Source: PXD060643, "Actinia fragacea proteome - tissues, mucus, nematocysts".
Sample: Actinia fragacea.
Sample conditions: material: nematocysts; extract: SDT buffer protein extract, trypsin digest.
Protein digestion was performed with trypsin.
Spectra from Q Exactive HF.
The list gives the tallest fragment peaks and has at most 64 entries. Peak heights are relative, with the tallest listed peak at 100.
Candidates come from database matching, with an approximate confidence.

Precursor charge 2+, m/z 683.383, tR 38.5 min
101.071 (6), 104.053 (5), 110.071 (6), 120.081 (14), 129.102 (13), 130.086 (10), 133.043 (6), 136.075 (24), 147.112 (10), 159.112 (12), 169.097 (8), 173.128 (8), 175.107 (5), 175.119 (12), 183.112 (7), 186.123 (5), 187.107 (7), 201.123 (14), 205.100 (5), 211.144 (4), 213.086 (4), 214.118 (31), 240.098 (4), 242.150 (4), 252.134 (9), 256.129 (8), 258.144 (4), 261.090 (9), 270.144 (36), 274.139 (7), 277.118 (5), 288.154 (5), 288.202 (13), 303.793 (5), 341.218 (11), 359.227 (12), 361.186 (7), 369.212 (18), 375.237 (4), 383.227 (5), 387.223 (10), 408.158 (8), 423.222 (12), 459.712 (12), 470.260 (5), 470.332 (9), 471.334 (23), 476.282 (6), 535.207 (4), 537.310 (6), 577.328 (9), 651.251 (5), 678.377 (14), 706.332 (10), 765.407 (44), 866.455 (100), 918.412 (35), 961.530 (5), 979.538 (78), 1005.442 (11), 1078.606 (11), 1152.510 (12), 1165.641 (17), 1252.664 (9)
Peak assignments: 175.119 (y1 +R) | 375.237 (y3 +VT) | 476.282 (y4 +T) | 577.328 (y5 +T) | 678.377 (y6 +T) | 765.407 (y7 +S) | 866.455 (y8 +T) | 979.538 (y9 +L) | 1078.606 (y10 +V) | 1165.641 (y11 +S) | 1252.664 (y12 +S) | 201.123 (b2 +LS) | 288.154 (b3 +S) | 387.223 (b4 +V) | 961.530 (y9-H2O) | 183.112 (b2-H2O) | 270.144 (b3-H2O) | 369.212 (b4-H2O) | 173.128 (a2) | 359.227 (a4) | 159.112 (SV-CO internal) | 169.097 (SV-H2O internal) | 187.107 (SV internal) | 256.129 (SSV-H2O internal) | 274.139 (SSV internal)
ID: LSSVLTSTTTVTR, probability 0.99
PTMs: none
Formula: C57H104N16O22
Monoisotopic mass: 1364.7511 Da
Matched intensity: 55%
Bond coverage: 11 of 12
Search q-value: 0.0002
From protein: non-specific serine/threonine protein kinase (LOC116290229, A0A6P8HBT0)
Order not shown by the fragments: V11-T12